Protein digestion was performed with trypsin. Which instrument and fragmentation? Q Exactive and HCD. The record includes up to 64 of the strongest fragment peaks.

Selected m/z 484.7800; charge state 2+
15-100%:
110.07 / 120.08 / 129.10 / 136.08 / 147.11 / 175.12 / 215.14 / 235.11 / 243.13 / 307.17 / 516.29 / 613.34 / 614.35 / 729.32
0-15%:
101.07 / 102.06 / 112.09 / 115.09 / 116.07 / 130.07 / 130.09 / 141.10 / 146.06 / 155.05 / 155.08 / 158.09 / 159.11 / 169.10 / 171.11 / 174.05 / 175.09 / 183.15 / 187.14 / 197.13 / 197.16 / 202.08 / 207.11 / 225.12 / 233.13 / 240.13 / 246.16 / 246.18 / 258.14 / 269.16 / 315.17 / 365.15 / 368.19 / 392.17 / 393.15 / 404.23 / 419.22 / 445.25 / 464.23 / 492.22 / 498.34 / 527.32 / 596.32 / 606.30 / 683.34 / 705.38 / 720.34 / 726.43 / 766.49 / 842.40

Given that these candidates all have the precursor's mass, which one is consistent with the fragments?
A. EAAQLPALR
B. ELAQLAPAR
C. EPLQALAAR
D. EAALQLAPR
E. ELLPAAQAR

(E)
Matched b and y fragment ions: 1 for A, 4 for B, 2 for C, 1 for D and 8 for E.

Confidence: firm, 99%
Fragment annotation: immonium Q = 101.07, a1 = 102.06, immonium R-NH3 = 112.09, internal PA-CO = 141.10, y1-NH3 = 158.09, internal PA = 169.10, y1 = 175.12, a2 = 215.14, b2-H2O = 225.12, internal PAA = 240.13, b2 = 243.13, y2 = 246.16, y6++ = 307.17, internal PAAQ = 368.19, y4 = 445.25, y5 = 516.29, y6-NH3 = 596.32, y6 = 613.34, y7 = 726.43